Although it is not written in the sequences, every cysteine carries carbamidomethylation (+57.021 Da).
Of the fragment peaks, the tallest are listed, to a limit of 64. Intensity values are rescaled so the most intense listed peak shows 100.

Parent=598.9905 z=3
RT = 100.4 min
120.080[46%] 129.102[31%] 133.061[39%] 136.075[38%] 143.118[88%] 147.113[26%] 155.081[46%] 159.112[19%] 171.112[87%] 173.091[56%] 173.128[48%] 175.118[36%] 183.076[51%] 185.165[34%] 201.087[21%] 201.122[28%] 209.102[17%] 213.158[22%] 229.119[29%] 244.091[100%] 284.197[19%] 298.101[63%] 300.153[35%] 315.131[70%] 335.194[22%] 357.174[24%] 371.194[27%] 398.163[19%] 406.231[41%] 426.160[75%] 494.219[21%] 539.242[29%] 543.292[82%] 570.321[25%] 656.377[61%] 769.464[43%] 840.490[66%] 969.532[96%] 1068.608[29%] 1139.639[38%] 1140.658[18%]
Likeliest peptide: EADQLVAVEALIHASTK
Posterior probability: 0.99
Other contenders: n/a
Modifications: none
Precursor error: -1.5 ppm
Cleavages seen: 11 of 16
Measured neutral mass: 1793.950 Da
Assignments: y1-H2O 129.102 | int. VA-CO 143.118 | y1 147.113 | int. VA 171.112 | a2 173.091 | b2-H2O 183.076 | int. LV-CO 185.165 | b2 201.087 | int. VE-CO 201.122 | int. HA 209.102 | int. LV 213.158 | int. VE 229.119 | int. DQ 244.091 | int. LVA 284.197 | b3-H2O 298.101 | int. ADQ 315.131 | y3 335.194 | int. AVEA 371.194 | y4 406.231 | b4-H2O 426.160 | b5-H2O 539.242 | y5 543.292 | y11++ 570.321 | y6 656.377 | y7 769.464 | y8 840.490 | y9 969.532 | y10 1068.608 | y11 1139.639

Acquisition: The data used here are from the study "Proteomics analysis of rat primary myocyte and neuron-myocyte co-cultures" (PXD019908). Source species: Rattus norvegicus. Proteolytic enzyme: trypsin. Acquisition was done on Q Exactive.